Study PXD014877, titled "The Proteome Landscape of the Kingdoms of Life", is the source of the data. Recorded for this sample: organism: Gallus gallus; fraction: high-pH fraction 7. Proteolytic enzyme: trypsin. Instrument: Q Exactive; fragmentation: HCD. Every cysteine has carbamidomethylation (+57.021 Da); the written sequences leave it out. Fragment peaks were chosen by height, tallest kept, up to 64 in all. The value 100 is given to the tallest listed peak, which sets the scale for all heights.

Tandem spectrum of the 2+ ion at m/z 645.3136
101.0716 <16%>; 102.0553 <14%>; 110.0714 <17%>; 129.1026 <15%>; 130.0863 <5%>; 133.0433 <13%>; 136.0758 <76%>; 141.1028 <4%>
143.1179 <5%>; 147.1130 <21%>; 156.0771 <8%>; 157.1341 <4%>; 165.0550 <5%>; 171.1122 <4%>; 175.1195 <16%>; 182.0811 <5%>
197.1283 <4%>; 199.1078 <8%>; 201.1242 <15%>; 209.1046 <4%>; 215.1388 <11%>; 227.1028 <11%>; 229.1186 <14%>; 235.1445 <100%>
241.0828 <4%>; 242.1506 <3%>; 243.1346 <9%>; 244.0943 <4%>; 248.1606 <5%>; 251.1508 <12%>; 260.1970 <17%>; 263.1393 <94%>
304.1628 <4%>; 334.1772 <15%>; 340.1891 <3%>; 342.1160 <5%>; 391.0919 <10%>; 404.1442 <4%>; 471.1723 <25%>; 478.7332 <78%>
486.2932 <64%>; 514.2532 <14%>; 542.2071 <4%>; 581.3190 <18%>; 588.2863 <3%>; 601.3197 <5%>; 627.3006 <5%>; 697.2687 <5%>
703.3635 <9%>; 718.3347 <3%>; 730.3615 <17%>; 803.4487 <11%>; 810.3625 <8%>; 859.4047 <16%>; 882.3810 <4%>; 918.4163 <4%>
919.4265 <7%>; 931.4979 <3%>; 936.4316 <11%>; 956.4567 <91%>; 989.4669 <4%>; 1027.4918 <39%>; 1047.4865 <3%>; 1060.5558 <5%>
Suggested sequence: VYAPEEDPELK
Probability correct: 99%
Modifications: none | Calculated mass: 1288.6187 Da | Bonds covered: 8 of 10 | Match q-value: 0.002 | Neutral mass: 1288.613 Da | Specificity: one end was not made by the enzyme | Residues the ladder does not order: V1-Y2, P8-E9
Ions assigned:
- y1, 147.1130
- y2, 260.1970
- y4, 486.2932
- y5, 601.3197
- y6, 730.3615
- y7, 859.4047
- y8, 956.4567
- y8^2+, 478.7332
- y9, 1027.4918
- y9^2+, 514.2532
- b2, 263.1393
- b3, 334.1772
- y1-H2O, 129.1026
- y1-NH3, 130.0863
- a2, 235.1445
- PE-CO internal, 199.1078
- EL-CO internal, 215.1388
- PE internal, 227.1028
- EL internal, 243.1346
- PEL internal, 340.1891
- PEED internal, 471.1723
- PEEDPE internal, 697.2687
- Imm-E, 102.0553
- Imm-Y, 136.0758